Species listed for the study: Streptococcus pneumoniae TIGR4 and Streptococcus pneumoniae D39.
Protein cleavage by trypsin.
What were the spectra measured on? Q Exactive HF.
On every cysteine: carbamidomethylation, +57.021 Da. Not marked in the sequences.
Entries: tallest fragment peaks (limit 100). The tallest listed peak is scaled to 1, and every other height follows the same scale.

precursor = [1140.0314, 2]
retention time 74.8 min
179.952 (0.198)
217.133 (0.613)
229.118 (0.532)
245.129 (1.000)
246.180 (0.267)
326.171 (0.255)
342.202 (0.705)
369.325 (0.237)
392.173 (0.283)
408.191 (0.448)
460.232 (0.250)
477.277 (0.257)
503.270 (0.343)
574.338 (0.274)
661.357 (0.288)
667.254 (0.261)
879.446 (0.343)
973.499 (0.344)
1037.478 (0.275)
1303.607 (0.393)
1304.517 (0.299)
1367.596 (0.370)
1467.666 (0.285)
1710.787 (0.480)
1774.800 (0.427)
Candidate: LDIYPFYGSDASAAM[Oxidation]SAGAEVK - good, 90%
Mods: oxidation on M15; Calculated monoisotopic mass: 2278.0464 Da; Explained intensity: 48%; Bonds covered: 7 of 21; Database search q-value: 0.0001; Protein match: Uncharacterized protein (SPD_0547, A0A0H2ZNC3); Position in protein: 285-306; Organism: Streptococcus pneumoniae; Observed mass: 2278.048 Da
Fragment annotation: [(342.20, "b3"), (229.12, "b2"), (1710.79, "y18-CH4SO"), (408.19, "int YPF"), (1774.80, "y18"), (1303.61, "y15-CH4SO"), (1367.60, "y15"), (973.50, "y11-CH4SO"), (661.36, "y7"), (1037.48, "y11"), (246.18, "y2")]